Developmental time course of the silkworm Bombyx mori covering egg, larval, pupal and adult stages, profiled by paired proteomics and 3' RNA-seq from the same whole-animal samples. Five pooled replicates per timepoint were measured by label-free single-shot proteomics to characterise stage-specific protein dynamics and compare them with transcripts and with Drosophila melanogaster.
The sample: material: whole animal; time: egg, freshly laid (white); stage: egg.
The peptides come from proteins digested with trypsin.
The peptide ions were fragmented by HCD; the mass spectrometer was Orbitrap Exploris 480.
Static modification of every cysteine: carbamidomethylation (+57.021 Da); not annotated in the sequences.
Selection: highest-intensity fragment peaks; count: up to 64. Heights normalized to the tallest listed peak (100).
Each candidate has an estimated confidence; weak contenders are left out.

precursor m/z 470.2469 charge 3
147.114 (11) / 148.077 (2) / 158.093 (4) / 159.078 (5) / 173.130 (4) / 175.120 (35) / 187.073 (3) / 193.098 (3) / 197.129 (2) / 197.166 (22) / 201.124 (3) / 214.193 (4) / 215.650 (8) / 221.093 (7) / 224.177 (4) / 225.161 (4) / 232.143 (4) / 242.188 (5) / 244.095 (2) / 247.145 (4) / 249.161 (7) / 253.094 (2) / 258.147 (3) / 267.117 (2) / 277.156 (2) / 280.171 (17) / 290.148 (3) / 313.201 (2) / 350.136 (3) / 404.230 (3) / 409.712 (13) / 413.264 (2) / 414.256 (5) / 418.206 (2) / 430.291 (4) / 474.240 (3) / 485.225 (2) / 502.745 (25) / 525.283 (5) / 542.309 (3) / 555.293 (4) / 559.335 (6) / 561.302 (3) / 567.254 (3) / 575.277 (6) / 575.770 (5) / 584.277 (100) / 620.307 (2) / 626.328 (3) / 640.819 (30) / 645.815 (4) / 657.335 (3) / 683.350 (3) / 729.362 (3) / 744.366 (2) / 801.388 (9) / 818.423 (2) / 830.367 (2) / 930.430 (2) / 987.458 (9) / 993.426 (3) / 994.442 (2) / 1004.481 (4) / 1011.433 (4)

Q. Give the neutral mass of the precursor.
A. Take the m/z, subtract 1.00728, multiply what remains by 3, and you get 1407.719 Da.

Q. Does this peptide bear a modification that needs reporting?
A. None.

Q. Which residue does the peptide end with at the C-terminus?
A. Arginine (R).

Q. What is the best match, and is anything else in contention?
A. KIYGEGSDEVRR - very strong

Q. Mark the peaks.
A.
* 158.093 = y1-NH3+
* 159.078 = internal GE-CO
* 175.120 = y1+
* 187.073 = internal GE
* 193.098 = internal YG-CO
* 214.193 = a2+
* 215.650 = y3++
* 221.093 = internal YG
* 224.177 = b2-H2O+
* 225.161 = b2-NH3+
* 242.188 = b2+
* 244.095 = internal GEG
* 249.161 = internal IY-CO
* 277.156 = internal IY
* 280.171 = y4++
* 350.136 = internal YGE
* 409.712 = y7++
* 413.264 = y3-NH3+
* 430.291 = y3+
* 502.745 = y9++
* 542.309 = y4-NH3+
* 559.335 = y4+
* 575.277 = y10-H2O++
* 584.277 = y10++
* 640.819 = y11++
* 657.335 = y5-NH3+
* 744.366 = y6-NH3+
* 801.388 = y7-NH3+
* 818.423 = y7+
* 930.430 = y8-NH3+
* 987.458 = y9-NH3+
* 1004.481 = y9+

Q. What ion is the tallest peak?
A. The annotation at m/z 584.277 is y10++, which stands for the last 10 residues (YGEGSDEVRR), charge 2+.

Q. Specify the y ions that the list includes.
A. y1, y3, y4, y7, y9, y10 and y11.

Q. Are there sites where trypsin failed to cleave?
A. The missed-cleavage count is 2, with no cut after K1 and R11.

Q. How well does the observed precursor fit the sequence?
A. The expected m/z is 470.2442, making the error +5.8 ppm.